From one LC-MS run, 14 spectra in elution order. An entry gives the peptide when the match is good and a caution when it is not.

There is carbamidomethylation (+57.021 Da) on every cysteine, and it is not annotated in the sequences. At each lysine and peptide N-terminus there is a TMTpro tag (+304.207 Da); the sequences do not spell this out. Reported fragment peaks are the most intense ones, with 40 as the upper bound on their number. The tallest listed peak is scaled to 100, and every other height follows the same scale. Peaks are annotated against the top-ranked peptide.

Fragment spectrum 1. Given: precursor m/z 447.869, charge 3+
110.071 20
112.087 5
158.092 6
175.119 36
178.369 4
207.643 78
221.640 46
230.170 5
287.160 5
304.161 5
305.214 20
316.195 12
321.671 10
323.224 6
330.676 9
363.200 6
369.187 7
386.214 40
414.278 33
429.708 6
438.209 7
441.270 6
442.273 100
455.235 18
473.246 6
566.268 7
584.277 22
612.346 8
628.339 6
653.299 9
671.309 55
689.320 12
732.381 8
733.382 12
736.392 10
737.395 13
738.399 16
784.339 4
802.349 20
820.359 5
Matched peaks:
y1+	175.119
y3+	386.214
b1+	442.273
b1++	221.640
b2++	287.160
b3++	330.676
y1-NH3+	158.092
y3-NH3+	369.187
y4-H3PO4+	455.235
y5-H3PO4+	584.277
y6-H3PO4+	671.309
y7-H3PO4+	802.349
b3-H2O++	321.671
b5-H3PO4++	429.708
a1+	414.278
immonium H	110.071
immonium R-NH3	112.087
tag ion	305.214
Best hit: HMSES[Phospho]PNR
Chance of being right: 90%
Next best: HMS[Phospho]ESPNR (10%)
Positional isomers that this scan does not fully resolve.
Molecular formula: C45[13C]7H86N15[15N]2O20PS
Cleavages seen: 5 of 7
Protein's organism: Mus musculus
Order not fixed by the main ion series: E4-S5, P6-N7

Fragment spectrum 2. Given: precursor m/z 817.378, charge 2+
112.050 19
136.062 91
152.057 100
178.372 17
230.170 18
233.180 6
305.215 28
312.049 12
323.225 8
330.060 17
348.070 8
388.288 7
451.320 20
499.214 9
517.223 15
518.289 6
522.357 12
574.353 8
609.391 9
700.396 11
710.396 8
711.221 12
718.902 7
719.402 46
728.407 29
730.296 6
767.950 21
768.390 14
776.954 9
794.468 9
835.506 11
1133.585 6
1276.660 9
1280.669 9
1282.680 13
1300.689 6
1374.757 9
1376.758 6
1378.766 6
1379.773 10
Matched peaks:
y1+	451.320
y2+	522.357
y3+	609.391
y6+	794.468
b3-H3PO4+	518.289
parent-H3PO4++	768.390
tag ion	305.215
Best hit: SGS[Phospho]GS[Phospho]GGASAK
Chance of being right: 45%
Next best: S[Phospho]GSGS[Phospho]GGASAK (40%)
Positional isomers that this scan does not fully resolve.
Protein's organism: Mus musculus

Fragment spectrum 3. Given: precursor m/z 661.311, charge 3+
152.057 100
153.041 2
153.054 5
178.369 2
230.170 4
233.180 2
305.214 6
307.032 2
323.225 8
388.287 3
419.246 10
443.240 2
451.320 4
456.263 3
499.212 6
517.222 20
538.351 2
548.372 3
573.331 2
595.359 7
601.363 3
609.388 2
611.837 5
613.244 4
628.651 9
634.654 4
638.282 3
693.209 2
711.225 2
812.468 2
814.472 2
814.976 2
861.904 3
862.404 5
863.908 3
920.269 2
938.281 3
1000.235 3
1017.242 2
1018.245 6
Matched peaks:
y1+	451.320
y2+	538.351
y3+	609.388
b2-NH3+	573.331
b5-H3PO4++	443.240
b8-H3PO4++	638.282
parent-H3PO4+++	628.651
tag ion	305.214
Best hit: ERPES[Phospho]CDDASK
Chance of being right: 90%
Molecular formula: C65[13C]14H131N18[15N]4O32PS
Cleavages seen: 3 of 10
Protein's organism: Mus musculus
Order not fixed by the main ion series: E1-D8

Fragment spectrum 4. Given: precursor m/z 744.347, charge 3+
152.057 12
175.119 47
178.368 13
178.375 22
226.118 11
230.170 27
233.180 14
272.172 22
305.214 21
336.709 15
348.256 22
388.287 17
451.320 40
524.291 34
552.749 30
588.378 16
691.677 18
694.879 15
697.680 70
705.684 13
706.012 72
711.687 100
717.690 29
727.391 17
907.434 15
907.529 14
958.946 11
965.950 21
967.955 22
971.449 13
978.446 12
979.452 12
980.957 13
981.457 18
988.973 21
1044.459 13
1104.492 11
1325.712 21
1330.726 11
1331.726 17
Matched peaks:
y1+	175.119
y8+	1104.492
y8++	552.749
b3-H3PO4++	336.709
parent-H3PO4+++	711.687
tag ion	305.214
Best hit: QRT[Phospho]LEDEEEQERER
Chance of being right: 60%
Next best: none of these (40%)

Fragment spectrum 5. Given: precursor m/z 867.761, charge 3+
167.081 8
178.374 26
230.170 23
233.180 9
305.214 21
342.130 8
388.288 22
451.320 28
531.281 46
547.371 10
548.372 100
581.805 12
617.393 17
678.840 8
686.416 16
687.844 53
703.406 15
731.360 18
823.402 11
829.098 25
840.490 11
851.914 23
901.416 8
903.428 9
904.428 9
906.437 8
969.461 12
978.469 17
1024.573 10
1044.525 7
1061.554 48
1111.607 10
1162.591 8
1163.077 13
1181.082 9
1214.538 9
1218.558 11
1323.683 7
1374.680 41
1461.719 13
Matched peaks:
y1+	451.320
y2+	548.372
b7+	1061.554
b7++	531.281
b8+	1162.591
b8++	581.805
b10+	1374.680
b10++	687.844
b11+	1461.719
b11++	731.360
b13++	823.402
b14++	851.914
y3-H3PO4+	617.393
b4-NH3+	703.406
b7-NH3+	1044.525
b10-H2O++	678.840
b17-H3PO4++	978.469
int PED	342.130
tag ion	305.214
Best hit: TASRPEDTPDSPSGPSS[Phospho]PK
Chance of being right: 95%
Molecular formula: C94[13C]14H176N25[15N]4O42P
Cleavages seen: 8 of 18
Protein's organism: Mus musculus
Order not fixed by the main ion series: T1-D7, P9-D10, P12-S13, P15-S17

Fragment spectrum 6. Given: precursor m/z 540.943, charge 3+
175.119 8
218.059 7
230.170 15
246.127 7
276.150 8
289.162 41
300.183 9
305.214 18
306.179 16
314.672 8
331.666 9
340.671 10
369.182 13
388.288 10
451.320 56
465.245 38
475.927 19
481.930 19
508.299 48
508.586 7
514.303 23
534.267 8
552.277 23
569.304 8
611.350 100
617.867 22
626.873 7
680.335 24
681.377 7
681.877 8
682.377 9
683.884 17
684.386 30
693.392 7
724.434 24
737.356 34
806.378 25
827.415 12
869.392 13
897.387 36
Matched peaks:
y1+	451.320
y2+	611.350
y2++	306.179
y3+	724.434
b1+	465.245
b2+	552.277
b3+	680.335
b4+	737.356
b5+	897.387
b2-H2O+	534.267
a5+	869.392
int GC	218.059
tag ion	305.214
Best hit: CSQGCICK
Chance of being right: 99%
Molecular formula: C53[13C]14H115N15[15N]4O20S3
Cleavages seen: 7 of 7
Protein's organism: Mus musculus
Order not fixed by the main ion series: none

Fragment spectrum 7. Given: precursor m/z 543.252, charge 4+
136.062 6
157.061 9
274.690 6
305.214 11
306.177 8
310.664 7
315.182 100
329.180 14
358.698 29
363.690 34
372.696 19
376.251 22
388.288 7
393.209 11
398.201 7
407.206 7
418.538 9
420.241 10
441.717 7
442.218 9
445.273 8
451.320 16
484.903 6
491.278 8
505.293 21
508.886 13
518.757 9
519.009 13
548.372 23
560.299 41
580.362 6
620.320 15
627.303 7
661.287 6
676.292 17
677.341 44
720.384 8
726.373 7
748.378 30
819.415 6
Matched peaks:
y12++	676.292
b1+	420.241
b3+	677.341
b4+	748.378
b5+	819.415
a4+	720.384
tag ion	305.214
Best hit: DEQAASDPM[Oxidation]DQETAVSR
Chance of being right: 90%
Molecular formula: C80[13C]7H141N23[15N]2O37S
Cleavages seen: 4 of 16
Protein's organism: Mus musculus
Order not fixed by the main ion series: E2-Q3, S6-R17

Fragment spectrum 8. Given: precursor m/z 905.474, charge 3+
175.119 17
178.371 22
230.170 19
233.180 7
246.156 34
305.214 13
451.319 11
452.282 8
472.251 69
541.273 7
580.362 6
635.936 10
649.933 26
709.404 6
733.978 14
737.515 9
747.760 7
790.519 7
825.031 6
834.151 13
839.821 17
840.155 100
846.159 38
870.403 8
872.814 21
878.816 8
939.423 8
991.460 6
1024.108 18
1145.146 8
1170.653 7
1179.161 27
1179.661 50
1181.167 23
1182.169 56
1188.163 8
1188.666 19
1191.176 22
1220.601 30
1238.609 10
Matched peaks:
y1+	175.119
y2+	246.156
y4+	472.251
b1+	737.515
b3++	649.933
b5++	733.978
b6++	790.519
y5-H3PO4+	541.273
y8-H3PO4+	870.403
b7-H3PO4++	825.031
parent-H3PO4+++	872.814
tag ion	305.214
Best hit: KKEPAIS[Phospho]SQNS[Phospho]PEAR
Chance of being right: 95%
Molecular formula: C92[13C]21H193N25[15N]6O40P2
Cleavages seen: 7 of 14
Protein's organism: Mus musculus
Order not fixed by the main ion series: K2-E3, P4-A5, S7-S11, P12-E13

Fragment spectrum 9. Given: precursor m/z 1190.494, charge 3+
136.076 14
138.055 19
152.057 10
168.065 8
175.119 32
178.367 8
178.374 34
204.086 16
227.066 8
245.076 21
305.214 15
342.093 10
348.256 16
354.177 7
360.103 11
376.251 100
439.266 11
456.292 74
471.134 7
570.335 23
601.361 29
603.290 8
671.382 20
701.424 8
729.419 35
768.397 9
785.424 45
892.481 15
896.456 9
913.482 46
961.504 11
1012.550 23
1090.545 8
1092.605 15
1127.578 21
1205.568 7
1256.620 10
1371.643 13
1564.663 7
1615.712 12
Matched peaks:
y1+	175.119
y4+	456.292
y5+	570.335
y6+	671.382
y7+	785.424
y8+	913.482
y9+	1012.550
y10+	1127.578
y11+	1256.620
y12+	1371.643
y14+	1615.712
b1+	376.251
b3+	601.361
b4+	729.419
b5+	892.481
y4-NH3+	439.266
y7-NH3+	768.397
y8-NH3+	896.456
b6-H3PO4+	961.504
b7-H3PO4+	1090.545
b8-H3PO4+	1205.568
b11-H3PO4+	1564.663
a1+	348.256
a4+	701.424
int ED-H2O	227.066
int ED	245.076
int DED-H2O	342.093
int PQQ	354.177
int DED	360.103
immonium Y	136.076
tag ion	305.214
Best hit: APQQYS[Phospho]EDEDDYEDEDEDVQNTNPAIR
Chance of being right: 99%
Molecular formula: C138[13C]7H215N36[15N]2O65P
Cleavages seen: 15 of 26
Protein's organism: Mus musculus
Order not fixed by the main ion series: P2-Q3, S6-E13, D14-E15, P24-I26

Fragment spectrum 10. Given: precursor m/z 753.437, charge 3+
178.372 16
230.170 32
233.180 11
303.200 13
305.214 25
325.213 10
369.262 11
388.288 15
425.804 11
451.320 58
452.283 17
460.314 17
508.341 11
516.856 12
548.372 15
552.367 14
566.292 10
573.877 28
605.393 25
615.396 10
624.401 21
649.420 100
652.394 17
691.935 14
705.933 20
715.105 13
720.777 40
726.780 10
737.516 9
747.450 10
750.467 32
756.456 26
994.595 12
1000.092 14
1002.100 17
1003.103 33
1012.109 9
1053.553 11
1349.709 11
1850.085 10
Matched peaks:
y1+	451.320
y2+	552.367
y3+	649.420
y3++	325.213
y4+	750.467
b1+	737.516
b1++	369.262
b2++	425.804
b3-H3PO4++	460.314
b4-H3PO4++	516.856
b5-H3PO4++	573.877
b6-H3PO4++	624.401
b7-H3PO4++	705.933
b8-H3PO4++	756.456
parent-H3PO4+++	720.777
tag ion	305.214
Best hit: KIS[Phospho]LNTYTPTK
Chance of being right: 99%
Molecular formula: C81[13C]21H172N17[15N]6O30P
Cleavages seen: 6 of 10
Protein's organism: Mus musculus
Order not fixed by the main ion series: S3-Y7

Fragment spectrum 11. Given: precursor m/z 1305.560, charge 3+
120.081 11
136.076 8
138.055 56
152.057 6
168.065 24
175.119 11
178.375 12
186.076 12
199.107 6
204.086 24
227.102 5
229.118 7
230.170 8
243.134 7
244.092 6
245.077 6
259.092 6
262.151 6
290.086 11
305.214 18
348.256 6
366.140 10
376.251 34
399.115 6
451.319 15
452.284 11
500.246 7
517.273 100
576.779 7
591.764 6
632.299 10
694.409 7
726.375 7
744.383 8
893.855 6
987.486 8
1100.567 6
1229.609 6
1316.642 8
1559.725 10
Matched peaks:
y1+	175.119
y2+	262.151
y5+	517.273
y6+	632.299
y9+	987.486
y10+	1100.567
y11+	1229.609
y12+	1316.642
y14+	1559.725
b1+	376.251
y5-NH3+	500.246
b5-H3PO4+	744.383
a1+	348.256
int DL	229.118
int EL	243.134
int DQ	244.092
immonium F	120.081
tag ion	305.214
Best hit: APSS[Phospho]DLDT[Phospho]DAEGDDFELLDQSELNQLDPASSR
Chance of being right: 50%
Next best: APS[Phospho]SDLDT[Phospho]DAEGDDFELLDQSELNQLDPASSR (35%); none of these (15%)
Positional isomers that this scan does not fully resolve.
Protein's organism: Mus musculus

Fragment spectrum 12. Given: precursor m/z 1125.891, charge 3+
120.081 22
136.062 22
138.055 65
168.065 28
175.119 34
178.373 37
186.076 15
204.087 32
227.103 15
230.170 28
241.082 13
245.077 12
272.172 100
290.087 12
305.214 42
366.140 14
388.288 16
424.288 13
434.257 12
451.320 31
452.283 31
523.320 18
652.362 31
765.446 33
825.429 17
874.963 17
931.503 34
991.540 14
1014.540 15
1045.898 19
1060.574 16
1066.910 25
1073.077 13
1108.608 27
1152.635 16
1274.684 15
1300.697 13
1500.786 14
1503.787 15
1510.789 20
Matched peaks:
y1+	175.119
y2+	272.172
b1+	452.283
b2+	523.320
b3+	652.362
b4+	765.446
b6+	991.540
b11++	825.429
b12++	874.963
b13++	931.503
y11-H3PO4+	1152.635
b10-NH3+	1503.787
b15-H3PO4++	1014.540
a1+	424.288
int PE	227.103
immonium F	120.081
tag ion	305.214
Best hit: FAELPEFRPEEVLPS[Phospho]PTLQSLATS[Phospho]PR
Chance of being right: 75%
Next best: FAELPEFRPEEVLPS[Phospho]PTLQS[Phospho]LATSPR (10%); none of these (15%)
Positional isomers that this scan does not fully resolve.
Protein's organism: Mus musculus

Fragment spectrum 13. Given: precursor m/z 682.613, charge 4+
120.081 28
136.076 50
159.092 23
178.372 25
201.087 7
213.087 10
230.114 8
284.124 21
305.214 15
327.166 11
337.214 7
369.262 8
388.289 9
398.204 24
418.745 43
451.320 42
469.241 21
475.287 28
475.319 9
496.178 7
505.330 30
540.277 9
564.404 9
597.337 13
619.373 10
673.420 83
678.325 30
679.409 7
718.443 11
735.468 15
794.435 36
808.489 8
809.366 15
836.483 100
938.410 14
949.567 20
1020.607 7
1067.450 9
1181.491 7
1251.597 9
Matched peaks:
y1+	451.320
y2+	564.404
y4+	735.468
b3+	678.325
b4+	809.366
b5+	938.410
b6+	1067.450
b7+	1181.491
y4-NH3+	718.443
tag ion	305.214
Best hit: EDEMEENLTQVGSILGNLK
Chance of being right: 90%
Molecular formula: C104[13C]14H197N25[15N]4O41S
Cleavages seen: 8 of 18
Protein's organism: Mus musculus
Order not fixed by the main ion series: E1-E3, L8-L15, G16-N17

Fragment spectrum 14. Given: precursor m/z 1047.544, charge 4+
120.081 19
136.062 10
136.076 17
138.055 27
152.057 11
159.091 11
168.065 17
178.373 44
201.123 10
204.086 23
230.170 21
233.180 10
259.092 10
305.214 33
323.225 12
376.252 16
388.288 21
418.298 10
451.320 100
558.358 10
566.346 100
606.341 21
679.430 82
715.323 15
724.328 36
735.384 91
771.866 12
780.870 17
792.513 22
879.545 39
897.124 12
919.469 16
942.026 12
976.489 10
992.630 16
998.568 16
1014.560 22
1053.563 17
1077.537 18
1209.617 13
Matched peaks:
y1+	451.320
y2+	566.346
y3+	679.430
y4+	792.513
y5+	879.545
y6+	992.630
b1+	376.252
b3+	606.341
b4+	735.384
b6+	919.469
b7+	976.489
b8+	1077.537
b15-H3PO4++	1053.563
int LS	201.123
int EE	259.092
tag ion	305.214
Best hit: ATEEPSGTGS[Phospho]DELIKS[Phospho]DQVNGVLVLSLLDK
Chance of being right: 85%
Next best: none of these (15%)
Molecular formula: C157[13C]21H301N37[15N]6O66P2
Cleavages seen: 12 of 29
Protein's organism: Mus musculus
Order not fixed by the main ion series: T2-E3, P5-S6, G9-V24

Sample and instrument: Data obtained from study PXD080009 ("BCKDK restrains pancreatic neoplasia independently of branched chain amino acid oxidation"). Sample from Mus musculus. Sample conditions: material: pancreas tissue; extract: phosphopeptide enrichment (Fe-NTA). The protease here was trypsin. MS/MS on Orbitrap Fusion Lumos, fragmentation by HCD.